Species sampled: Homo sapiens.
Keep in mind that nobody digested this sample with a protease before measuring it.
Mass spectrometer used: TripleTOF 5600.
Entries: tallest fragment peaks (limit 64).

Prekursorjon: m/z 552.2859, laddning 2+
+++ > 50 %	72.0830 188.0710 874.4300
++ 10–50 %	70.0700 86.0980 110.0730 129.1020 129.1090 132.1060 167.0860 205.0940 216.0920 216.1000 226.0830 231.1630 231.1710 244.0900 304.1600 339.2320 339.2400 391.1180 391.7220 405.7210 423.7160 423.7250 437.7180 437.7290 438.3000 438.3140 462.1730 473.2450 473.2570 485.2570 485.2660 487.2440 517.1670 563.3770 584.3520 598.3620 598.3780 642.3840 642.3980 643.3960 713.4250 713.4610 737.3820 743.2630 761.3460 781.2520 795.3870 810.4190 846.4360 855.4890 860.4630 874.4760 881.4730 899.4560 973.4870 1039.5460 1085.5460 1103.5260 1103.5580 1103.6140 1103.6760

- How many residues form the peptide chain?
  Peptide length = 9 residues.

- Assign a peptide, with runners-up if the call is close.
  NEM(ox)APLKVW
Posterior probability: 99%
Could also be: none in contention

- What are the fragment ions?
  imm. V (72.0830), imm. L/I (86.0980), y1 (205.0940), a2 (216.1000), b2-H2O (226.0830), b2 (244.0900), y2 (304.1600), int. PLK (339.2320), b3 (391.1180), int. PLKV (438.3000), y5 (642.3980), y6 (713.4250), y7 (860.4630), b8 (899.4560)

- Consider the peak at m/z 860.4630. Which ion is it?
  That peak, m/z 860.4630, is y7: the last 7 residues (MAPLKVW), charge 1+.